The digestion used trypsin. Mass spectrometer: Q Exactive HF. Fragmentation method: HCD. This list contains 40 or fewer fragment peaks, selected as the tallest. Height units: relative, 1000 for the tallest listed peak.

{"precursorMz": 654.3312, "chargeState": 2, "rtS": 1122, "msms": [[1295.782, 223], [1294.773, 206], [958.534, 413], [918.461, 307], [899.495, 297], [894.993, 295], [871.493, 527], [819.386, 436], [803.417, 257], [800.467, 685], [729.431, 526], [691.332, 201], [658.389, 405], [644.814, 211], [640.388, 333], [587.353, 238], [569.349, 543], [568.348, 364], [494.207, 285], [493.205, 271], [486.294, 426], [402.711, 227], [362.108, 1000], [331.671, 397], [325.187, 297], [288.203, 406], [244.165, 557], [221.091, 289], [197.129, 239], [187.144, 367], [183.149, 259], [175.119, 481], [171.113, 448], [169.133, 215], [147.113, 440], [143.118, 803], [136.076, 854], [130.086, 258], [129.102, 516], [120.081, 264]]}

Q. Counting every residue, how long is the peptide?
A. Peptide length = 13 residues.

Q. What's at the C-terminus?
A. Arginine, symbol R.

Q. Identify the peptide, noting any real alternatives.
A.
1) YGESAAAAVAELR, 0.99

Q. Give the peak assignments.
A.
y1 175.119
y2 288.203
y5 587.353
y6 658.389
y7 729.431
y8 800.467
y9 871.493
y10 958.534
b2 221.091
imm. Y 136.076

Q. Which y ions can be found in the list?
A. y1, y2, y5, y6, y7, y8, y9 and y10.

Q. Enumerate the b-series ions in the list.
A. b2.

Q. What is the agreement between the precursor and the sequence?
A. By calculation the m/z is 654.3331, which means an error of -3.0 ppm.

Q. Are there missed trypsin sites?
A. None present.